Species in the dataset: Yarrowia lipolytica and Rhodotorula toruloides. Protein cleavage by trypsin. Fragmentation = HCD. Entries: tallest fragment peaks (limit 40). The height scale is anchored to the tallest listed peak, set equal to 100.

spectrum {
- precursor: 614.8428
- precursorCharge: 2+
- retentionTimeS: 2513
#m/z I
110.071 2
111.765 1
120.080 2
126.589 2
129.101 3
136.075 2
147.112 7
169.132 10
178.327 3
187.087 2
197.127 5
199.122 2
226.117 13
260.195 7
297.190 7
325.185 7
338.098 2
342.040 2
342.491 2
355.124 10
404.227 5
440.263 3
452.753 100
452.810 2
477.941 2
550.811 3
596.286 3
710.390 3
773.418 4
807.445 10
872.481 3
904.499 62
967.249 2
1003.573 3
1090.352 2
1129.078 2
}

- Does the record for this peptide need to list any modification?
  No, there is none to report.

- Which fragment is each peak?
  * 440.26 = y4
* 710.39 = y7
* 807.45 = y8
* 404.23 = y8^2+
* 904.50 = y9
* 452.75 = y9^2+
* 1003.57 = y10
* 550.81 = y11^2+
* 226.12 = b3
* 325.19 = b4
* 297.19 = a4
* 169.13 = PV-CO internal
* 197.13 = PV internal

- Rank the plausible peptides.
  1. GAPVPPNGVPRPA (0.99)